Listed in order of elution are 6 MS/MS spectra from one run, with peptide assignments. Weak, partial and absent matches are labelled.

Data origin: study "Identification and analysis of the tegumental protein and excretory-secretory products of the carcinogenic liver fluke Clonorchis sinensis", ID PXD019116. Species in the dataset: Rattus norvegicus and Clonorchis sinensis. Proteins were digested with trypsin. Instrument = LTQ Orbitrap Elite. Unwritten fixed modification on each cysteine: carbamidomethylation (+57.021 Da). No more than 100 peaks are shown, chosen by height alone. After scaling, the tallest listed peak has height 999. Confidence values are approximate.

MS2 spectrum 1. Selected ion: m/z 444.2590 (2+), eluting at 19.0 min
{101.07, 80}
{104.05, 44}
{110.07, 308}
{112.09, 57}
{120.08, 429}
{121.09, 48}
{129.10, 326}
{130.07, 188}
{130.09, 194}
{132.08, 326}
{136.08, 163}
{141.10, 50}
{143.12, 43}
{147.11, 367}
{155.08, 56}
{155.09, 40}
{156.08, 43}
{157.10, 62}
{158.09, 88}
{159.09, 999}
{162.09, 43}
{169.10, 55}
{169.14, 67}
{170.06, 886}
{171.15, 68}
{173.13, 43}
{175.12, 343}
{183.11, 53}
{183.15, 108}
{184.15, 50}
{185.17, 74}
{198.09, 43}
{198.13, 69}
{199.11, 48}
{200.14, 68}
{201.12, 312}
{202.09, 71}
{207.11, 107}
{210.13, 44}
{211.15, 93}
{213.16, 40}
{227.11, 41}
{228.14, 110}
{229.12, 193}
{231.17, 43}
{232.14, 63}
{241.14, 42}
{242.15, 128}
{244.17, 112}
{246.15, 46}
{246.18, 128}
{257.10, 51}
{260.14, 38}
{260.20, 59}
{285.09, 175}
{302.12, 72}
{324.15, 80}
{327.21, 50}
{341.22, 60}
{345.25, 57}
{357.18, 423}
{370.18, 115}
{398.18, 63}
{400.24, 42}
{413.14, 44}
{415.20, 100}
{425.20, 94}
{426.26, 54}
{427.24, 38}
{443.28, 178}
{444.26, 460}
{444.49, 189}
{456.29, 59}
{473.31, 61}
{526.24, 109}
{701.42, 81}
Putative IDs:
#1 WDIQVVK (90%)
Bond coverage: 6 of 6 | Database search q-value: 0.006
Interpreted peaks: Imm-Q = 101.07; y1-H2O = 129.10; y1-NH3 = 130.09; y1 = 147.11; Imm-W = 159.09; y2 = 246.18; b2 = 302.12; internal IQV = 341.22; y3 = 345.25; internal DIQ = 357.18; b3 = 415.20; precursor++ = 444.26; y4-NH3 = 456.29; y4 = 473.31; b4-NH3 = 526.24; y6 = 701.42

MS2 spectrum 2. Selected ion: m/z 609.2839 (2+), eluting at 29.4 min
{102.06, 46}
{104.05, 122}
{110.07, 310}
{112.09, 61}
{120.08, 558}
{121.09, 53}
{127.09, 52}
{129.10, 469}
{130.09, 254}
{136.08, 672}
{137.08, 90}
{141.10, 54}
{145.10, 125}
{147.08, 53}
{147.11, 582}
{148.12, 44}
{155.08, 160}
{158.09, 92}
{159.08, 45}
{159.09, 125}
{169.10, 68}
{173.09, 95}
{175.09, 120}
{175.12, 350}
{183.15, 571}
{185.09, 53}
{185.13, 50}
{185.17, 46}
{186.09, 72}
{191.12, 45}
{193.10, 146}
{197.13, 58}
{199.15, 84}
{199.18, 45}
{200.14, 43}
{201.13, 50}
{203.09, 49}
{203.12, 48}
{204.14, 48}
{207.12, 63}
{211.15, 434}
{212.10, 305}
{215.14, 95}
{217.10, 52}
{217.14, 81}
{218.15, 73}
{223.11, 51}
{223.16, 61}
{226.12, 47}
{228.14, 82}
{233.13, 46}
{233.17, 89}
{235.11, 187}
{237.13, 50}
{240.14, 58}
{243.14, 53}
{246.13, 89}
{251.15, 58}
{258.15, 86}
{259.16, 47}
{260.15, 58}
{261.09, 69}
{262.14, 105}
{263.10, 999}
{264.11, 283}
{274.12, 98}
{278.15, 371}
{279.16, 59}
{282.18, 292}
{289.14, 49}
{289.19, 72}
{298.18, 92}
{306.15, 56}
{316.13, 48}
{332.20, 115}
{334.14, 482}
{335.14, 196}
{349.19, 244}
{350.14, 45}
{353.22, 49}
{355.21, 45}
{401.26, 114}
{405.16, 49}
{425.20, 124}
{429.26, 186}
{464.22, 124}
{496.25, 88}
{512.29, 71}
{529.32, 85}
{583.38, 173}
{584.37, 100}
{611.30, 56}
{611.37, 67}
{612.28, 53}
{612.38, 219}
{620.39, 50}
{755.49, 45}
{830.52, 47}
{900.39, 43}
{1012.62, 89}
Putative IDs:
#1 EGYGSIFDAMK (80%)
Interpreted peaks: a1 = 102.06; Imm-M = 104.05; Imm-F = 120.08; Imm-F isotope = 121.09; y1-H2O = 129.10; y1-NH3 = 130.09; Imm-Y = 136.08; Imm-Y isotope = 137.08; y1 = 147.11; y1 isotope = 148.12; a2 = 159.08; internal GSI-H2O = 240.14; internal GSI = 258.15; y2-H2O = 260.15; y2 = 278.15; y2 isotope = 279.16; y5++ = 306.15; internal FDA = 334.14; internal FDA isotope = 335.14; y3 = 349.19; y4 = 464.22; y5 = 611.30

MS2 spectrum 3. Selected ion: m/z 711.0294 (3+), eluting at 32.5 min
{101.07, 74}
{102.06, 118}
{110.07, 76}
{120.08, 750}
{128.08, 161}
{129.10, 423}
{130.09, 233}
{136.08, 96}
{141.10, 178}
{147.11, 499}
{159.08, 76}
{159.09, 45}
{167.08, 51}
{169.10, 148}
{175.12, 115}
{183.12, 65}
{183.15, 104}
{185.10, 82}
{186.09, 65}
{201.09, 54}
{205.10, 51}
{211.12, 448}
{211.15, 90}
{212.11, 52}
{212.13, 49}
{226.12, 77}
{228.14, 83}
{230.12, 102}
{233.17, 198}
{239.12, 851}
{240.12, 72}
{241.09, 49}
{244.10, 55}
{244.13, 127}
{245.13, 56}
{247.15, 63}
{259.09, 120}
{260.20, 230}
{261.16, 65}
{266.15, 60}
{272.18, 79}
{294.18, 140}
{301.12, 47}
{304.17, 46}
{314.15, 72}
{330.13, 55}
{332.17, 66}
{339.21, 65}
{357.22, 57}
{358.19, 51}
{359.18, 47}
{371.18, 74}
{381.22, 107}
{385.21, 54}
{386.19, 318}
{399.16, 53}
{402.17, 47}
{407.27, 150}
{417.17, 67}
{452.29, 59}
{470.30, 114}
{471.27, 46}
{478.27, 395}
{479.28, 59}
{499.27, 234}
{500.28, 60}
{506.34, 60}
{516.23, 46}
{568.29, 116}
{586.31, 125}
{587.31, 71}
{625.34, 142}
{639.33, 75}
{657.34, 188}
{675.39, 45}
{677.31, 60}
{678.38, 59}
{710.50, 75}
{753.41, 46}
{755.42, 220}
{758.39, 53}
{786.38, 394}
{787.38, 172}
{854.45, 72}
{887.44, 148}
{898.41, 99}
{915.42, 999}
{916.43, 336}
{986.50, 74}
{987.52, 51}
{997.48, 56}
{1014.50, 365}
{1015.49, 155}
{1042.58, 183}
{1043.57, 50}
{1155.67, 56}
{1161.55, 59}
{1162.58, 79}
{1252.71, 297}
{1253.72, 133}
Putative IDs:
#1 IDKIFGATGQDMTQFPSFK (98%)
Bond coverage: 9 of 18 | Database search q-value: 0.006
Interpreted peaks: Imm-Q = 101.07; Imm-F = 120.08; y1-H2O = 129.10; y1-NH3 = 130.09; y1 = 147.11; internal GAT-H2O = 212.11; internal GAT = 230.12; y2 = 294.18; internal GQD = 301.12; y5-H2O++ = 304.17; b3-H2O = 339.21; b3 = 357.22; y3 = 381.22; internal TGQD = 402.17; b4-H2O = 452.29; b4 = 470.30; y4 = 478.27; y5 = 625.34; y6 = 753.41; y7 = 854.45

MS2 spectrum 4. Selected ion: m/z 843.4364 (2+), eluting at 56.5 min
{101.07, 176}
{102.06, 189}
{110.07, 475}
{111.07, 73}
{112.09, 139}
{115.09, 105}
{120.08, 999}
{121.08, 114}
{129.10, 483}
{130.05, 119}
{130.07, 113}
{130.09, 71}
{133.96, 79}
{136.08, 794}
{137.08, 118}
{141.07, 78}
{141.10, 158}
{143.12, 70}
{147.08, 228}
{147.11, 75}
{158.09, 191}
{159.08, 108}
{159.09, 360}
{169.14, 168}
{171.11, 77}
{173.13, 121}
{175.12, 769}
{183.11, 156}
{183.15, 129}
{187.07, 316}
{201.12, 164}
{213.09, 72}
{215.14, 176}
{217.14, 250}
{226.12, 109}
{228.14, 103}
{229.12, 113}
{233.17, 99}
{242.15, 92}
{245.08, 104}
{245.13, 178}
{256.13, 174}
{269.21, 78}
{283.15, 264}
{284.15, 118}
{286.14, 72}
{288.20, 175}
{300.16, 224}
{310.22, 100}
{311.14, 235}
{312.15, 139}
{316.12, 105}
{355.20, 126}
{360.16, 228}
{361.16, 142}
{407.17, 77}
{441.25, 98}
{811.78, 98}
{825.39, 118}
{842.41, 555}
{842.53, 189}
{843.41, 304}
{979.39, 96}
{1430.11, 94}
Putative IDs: no peptide assigned

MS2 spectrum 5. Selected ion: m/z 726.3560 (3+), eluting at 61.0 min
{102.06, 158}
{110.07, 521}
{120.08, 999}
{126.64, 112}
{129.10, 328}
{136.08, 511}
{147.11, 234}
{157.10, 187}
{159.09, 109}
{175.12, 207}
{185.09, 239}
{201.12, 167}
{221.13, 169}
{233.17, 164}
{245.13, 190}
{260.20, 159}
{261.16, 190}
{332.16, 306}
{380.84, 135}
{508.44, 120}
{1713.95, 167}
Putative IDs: no peptide assigned

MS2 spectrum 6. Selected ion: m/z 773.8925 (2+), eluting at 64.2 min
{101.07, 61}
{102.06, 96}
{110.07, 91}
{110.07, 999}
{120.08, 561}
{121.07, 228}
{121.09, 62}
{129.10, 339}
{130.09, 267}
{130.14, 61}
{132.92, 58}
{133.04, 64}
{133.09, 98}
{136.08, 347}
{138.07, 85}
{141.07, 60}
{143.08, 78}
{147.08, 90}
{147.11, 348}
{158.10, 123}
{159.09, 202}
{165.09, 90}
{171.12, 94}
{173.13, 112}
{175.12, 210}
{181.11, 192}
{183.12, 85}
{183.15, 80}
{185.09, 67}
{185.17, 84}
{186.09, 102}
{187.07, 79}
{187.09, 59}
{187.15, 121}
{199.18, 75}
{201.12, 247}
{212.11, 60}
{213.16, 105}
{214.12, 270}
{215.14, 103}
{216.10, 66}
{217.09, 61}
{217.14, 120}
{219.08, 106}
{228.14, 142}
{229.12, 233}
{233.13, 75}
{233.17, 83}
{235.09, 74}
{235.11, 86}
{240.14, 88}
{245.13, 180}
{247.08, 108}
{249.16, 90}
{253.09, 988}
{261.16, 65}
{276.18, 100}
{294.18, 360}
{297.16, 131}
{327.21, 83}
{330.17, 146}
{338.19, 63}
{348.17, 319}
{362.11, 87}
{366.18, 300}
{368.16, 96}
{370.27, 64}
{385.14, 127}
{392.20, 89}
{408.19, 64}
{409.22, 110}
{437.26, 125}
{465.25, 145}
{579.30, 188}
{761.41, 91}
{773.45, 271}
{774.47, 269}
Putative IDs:
#1 HDLVNVTLDMDFK (90%)
Bond coverage: 5 of 12 | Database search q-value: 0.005
Interpreted peaks: Imm-H = 110.07; Imm-F = 120.08; Imm-F isotope = 121.09; y1-H2O = 129.10; y1-NH3 = 130.09; y1 = 147.11; b2 = 253.09; y2 = 294.18; internal LVN = 327.21; a3 = 338.19; b3-H2O = 348.17; b3 = 366.18; b5 = 579.30